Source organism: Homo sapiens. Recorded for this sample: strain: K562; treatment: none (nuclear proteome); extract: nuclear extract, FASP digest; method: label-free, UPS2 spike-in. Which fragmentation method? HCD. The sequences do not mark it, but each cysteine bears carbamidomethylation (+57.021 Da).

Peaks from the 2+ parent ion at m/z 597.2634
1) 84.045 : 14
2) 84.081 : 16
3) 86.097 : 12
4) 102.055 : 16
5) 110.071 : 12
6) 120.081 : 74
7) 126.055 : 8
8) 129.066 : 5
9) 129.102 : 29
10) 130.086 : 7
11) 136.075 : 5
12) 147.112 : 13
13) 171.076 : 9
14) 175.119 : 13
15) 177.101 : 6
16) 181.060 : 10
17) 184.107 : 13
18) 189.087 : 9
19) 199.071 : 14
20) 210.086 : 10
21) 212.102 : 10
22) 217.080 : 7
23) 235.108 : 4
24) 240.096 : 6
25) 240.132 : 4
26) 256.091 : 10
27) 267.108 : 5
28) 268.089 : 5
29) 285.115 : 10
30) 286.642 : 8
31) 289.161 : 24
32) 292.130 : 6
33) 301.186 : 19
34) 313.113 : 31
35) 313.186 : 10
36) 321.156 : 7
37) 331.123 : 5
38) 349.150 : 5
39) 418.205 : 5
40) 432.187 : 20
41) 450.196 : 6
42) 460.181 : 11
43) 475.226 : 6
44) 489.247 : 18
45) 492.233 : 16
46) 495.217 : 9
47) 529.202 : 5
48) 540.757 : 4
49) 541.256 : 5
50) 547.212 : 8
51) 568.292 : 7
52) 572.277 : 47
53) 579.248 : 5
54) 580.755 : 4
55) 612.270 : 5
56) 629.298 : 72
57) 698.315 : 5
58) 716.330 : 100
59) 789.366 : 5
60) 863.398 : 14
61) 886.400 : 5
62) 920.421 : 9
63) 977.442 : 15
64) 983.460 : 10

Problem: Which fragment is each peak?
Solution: 175.119 -> y1 | 289.161 -> y2 | 418.205 -> y3 | 475.226 -> y4 | 572.277 -> y5 | 629.298 -> y6 | 716.330 -> y7 | 863.398 -> y8 | 920.421 -> y9 | 977.442 -> y10 | 217.080 -> b2 | 331.123 -> b4 | 612.270 -> y6-NH3 | 698.315 -> y7-H2O | 199.071 -> b2-H2O | 256.091 -> b3-H2O | 313.113 -> b4-H2O | 460.181 -> b5-H2O | 547.212 -> b6-H2O | 102.055 -> a1 | 189.087 -> a2 | 212.102 -> GPG internal | 235.108 -> FS internal | 292.130 -> GFS internal | 349.150 -> SGGF internal | 84.045 -> imm E-H2O | 120.081 -> imm F

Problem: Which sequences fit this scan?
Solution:
* ESGGFSGPGENR 0.99

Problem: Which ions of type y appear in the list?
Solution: y1, y2, y3, y4, y5, y6, y7, y8, y9 and y10.